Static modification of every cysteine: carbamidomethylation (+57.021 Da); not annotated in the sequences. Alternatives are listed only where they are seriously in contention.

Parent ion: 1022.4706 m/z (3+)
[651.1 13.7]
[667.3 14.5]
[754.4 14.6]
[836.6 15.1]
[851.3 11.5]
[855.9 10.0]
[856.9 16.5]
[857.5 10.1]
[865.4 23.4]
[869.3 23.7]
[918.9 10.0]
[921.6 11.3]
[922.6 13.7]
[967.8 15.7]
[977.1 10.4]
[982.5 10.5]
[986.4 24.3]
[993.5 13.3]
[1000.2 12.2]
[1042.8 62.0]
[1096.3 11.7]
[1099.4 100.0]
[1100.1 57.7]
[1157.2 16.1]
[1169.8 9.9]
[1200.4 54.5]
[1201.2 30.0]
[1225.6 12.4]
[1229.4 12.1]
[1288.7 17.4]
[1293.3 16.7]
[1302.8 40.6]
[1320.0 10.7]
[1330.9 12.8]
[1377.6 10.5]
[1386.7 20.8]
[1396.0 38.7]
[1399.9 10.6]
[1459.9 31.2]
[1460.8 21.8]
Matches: {"VAVSAEGDDEQQAVDTLIELIDSGFGEEE": "tentative"}
Measured neutral mass: 3064.390 Da
Fragment annotation:
[651.1 13.7] (none)
[667.3 14.5] (y6)
[754.4 14.6] (y7)
[836.6 15.1] (none)
[851.3 11.5] (none)
[855.9 10.0] (none)
[856.9 16.5] (none)
[857.5 10.1] (none)
[865.4 23.4] (b17++)
[869.3 23.7] (y8)
[918.9 10.0] (none)
[921.6 11.3] (b18++)
[922.6 13.7] (none)
[967.8 15.7] (none)
[977.1 10.4] (b19-H2O++)
[982.5 10.5] (y9)
[986.4 24.3] (b19++)
[993.5 13.3] (none)
[1000.2 12.2] (none)
[1042.8 62.0] (b20++)
[1096.3 11.7] (none)
[1099.4 100.0] (b21++)
[1100.1 57.7] (none)
[1157.2 16.1] (none)
[1169.8 9.9] (none)
[1200.4 54.5] (b23++)
[1201.2 30.0] (none)
[1225.6 12.4] (none)
[1229.4 12.1] (none)
[1288.7 17.4] (none)
[1293.3 16.7] (b25-H2O++)
[1302.8 40.6] (none)
[1320.0 10.7] (none)
[1330.9 12.8] (b26++)
[1377.6 10.5] (none)
[1386.7 20.8] (none)
[1396.0 38.7] (none)
[1399.9 10.6] (none)
[1459.9 31.2] (b28++)
[1460.8 21.8] (none)

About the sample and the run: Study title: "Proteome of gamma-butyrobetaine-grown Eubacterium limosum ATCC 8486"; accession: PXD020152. Sample: Eubacterium limosum. The enzyme used for digestion was trypsin. The mass spectrometer was Orbitrap Fusion. Fragment tolerance: 0.5 m/z.